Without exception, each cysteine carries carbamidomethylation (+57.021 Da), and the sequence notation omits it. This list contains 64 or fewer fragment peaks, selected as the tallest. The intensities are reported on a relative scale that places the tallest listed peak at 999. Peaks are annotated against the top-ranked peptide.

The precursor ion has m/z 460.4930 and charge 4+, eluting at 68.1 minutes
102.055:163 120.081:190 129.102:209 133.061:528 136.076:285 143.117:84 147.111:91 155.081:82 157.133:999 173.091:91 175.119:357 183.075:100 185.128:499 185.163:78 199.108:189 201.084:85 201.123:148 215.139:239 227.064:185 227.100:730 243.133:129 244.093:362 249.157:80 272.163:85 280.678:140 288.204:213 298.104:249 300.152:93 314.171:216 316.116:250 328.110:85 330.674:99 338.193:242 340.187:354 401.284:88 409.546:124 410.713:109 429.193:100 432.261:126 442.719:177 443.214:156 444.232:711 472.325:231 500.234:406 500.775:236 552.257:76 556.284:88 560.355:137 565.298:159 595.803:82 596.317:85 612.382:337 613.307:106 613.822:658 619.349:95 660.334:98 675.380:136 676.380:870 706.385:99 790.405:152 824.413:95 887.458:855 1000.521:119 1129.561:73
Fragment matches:
175.119	y_1 +R
432.261	y_3 +KE
560.355	y_4 +K
280.678	y_4^2+
675.380	y_5 +D
338.193	y_5^2+
790.405	y_6 +D
887.458	y_7 +P
444.232	y_7^2+
500.775	y_8^2+ +L
565.298	y_9^2+ +E
613.822	y_10^2+ +P
409.546	y_10^3+
185.128	b_2 +AL
314.171	b_3 +E
500.234	b_5 +AD
272.163	y_4-NH3^2+
556.284	y_9-H2O^2+
824.413	b_15-NH3^2+
157.133	a_2
199.108	internal-PE-CO
215.139	internal-LE-CO
227.100	internal-PE
243.133	internal-LE
298.104	internal-EAD-H2O
316.116	internal-EAD
340.187	internal-LPE
102.055	E immonium
Potential peptides:
#1 ALEADLPELPDDKKER | 0.99
Modified residues: none | Monoisotopic mass: 1837.9422 Da | Precursor error: +0.4 ppm | Explained intensity: 59% | Bonds covered: 12 of 15 | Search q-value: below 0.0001 | Stretches of unproven order: A1-L2, A4-D5, K14-E15

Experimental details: Digestion: trypsin. Acquisition details: instrument Orbitrap Exploris 480, fragmentation HCD.